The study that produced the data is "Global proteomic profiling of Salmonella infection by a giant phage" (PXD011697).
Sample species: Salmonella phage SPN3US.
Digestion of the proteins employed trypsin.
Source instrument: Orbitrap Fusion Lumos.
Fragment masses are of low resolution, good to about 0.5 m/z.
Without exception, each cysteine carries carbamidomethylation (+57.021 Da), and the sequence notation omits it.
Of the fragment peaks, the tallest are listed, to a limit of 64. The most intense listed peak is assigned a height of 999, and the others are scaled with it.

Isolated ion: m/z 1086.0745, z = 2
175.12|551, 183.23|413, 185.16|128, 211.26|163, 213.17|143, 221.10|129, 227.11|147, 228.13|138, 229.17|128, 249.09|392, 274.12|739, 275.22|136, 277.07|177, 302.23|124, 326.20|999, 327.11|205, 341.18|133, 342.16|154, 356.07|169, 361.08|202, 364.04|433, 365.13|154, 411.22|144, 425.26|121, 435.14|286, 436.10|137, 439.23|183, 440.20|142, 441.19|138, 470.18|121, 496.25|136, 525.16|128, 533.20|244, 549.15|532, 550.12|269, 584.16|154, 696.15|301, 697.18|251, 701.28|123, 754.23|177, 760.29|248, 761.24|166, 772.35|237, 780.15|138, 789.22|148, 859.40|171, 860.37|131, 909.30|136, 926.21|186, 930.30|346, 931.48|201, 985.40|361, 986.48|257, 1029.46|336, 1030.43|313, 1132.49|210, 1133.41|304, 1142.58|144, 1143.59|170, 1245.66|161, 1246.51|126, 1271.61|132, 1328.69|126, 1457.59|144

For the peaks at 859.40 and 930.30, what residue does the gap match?
Difference 70.90, in line with alanine (A) (residue mass 71.04).

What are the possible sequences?
1. EFPIDLGQEIVAVNLGSDVR: near certain, 99%

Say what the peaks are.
[(175.12, "y1"), (249.09, "a2"), (274.12, "y2"), (277.07, "b2"), (356.07, "b3-18"), (533.20, "y5"), (584.16, "b5-18"), (754.23, "b7-18"), (760.29, "y7"), (772.35, "b7"), (859.40, "y8"), (930.30, "y9"), (931.48, "y9 M+1"), (1029.46, "b9 or y10"), (1142.58, "y11"), (1271.61, "y12")]

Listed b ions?
b2 and b7.

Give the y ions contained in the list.
y1, y2, y5, y7, y8, y9, y11 and y12.

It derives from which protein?
Uncharacterized protein (SPN3US_0103, G5DEJ6), residues 55 to 74.